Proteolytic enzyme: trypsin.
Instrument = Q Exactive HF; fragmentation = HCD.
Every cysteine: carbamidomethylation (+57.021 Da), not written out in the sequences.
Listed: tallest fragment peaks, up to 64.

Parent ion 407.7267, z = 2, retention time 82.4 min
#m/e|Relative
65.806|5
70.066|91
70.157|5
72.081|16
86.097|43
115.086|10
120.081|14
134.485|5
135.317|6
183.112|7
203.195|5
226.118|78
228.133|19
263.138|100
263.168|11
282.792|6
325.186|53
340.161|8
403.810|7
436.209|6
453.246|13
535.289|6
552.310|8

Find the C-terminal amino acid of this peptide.
Phenylalanine, written F.

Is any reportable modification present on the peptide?
Negative.

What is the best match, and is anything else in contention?
LNPQVPF (confidence 0.85); alternatively something else (confidence 0.15)

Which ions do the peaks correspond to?
y2 +PF = 263.138; b2 +LN = 228.133; b3 +P = 325.186; b4 +Q = 453.246; b5 +V = 552.310; b5-NH3 = 535.289; int(PQ) = 226.118; int(NPQ) = 340.161; immonium P = 70.066; immonium V = 72.081; immonium L/I = 86.097; immonium F = 120.081

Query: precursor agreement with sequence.
Error in ppm: +0.4 (calculated m/z 407.7265).

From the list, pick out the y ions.
y2.